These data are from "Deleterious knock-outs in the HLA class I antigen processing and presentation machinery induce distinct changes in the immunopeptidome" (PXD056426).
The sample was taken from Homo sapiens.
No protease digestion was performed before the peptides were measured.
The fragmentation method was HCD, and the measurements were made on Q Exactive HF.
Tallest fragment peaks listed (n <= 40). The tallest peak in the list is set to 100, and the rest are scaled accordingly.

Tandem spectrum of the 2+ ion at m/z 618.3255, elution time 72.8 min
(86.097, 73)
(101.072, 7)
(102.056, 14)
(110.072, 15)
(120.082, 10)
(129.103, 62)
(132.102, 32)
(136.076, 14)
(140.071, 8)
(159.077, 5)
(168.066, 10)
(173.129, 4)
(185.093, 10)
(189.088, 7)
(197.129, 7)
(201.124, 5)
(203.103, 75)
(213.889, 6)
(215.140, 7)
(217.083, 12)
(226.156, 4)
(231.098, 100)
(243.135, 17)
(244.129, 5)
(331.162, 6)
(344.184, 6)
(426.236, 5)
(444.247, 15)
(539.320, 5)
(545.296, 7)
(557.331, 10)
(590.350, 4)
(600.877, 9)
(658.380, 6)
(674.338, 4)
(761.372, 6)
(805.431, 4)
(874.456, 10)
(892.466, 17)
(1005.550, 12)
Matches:
1. TEISDKITSEL [0.99]
PTMs: none
Monoisotopic mass: 1234.6293 Da
Error: +5.8 ppm
Matched intensity: 68%
Bond coverage: 5 of 10
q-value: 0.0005
Protein: Cytoskeleton-associated protein 5 (CKAP5, Q14008)
Protein positions: 855-865
Measured neutral mass: 1234.636 Da
Order not shown by the fragments: T1-E2, D5-K6, I7-E10
Fragment assignments: {"86.097": "immonium L/I", "102.056": "immonium E", "132.102": "y1", "173.129": "int. IS-CO", "189.088": "int. TS", "197.129": "int. IT-H2O", "201.124": "int. IS", "203.103": "a2", "215.140": "int. IT", "217.083": "int. SE", "231.098": "b2", "243.135": "y2-H2O", "244.129": "int. DK", "331.162": "int. SDK", "344.184": "b3", "444.247": "int. ISDK", "674.338": "b6", "805.431": "y7", "874.456": "y8-H2O", "892.466": "y8", "1005.550": "y9"}